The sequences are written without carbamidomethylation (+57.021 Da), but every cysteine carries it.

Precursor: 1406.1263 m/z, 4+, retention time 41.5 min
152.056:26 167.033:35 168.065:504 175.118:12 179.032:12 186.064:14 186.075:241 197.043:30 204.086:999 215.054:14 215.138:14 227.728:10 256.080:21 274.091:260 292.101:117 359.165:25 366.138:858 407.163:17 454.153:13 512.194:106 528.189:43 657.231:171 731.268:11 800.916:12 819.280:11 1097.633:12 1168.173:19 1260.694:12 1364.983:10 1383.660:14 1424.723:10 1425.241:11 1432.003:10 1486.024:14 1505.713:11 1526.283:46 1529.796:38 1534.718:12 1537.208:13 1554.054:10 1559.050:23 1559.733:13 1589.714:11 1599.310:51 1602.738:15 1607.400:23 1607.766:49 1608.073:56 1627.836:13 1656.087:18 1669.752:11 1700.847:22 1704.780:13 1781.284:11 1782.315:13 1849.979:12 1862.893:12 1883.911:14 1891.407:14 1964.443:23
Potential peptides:
#1 RSDSVILNVLYGPDAPTISPLNTSYR plus an N-glycan near 2773 Da; its composition is open [90%]
Fragment matches: 168.065 HexNAc-2H2O | 175.118 y1+ | 186.075 HexNAc-H2O | 204.086 HexNAc | 215.138 TI internal | 274.091 NeuAc-H2O | 292.101 NeuAc | 359.165 b3+ | 366.138 HexHexNAc | 528.189 Hex2HexNAc | 657.231 HexHexNAcNeuAc | 800.916 b15++ | 1097.633 b10+ | 1260.694 b11+ | 1424.723 Y0++ | 1526.283 Y1++ | 1529.796 b14+ | 1627.836 Y2++

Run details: Protein cleavage by trypsin. Fragmentation: HCD.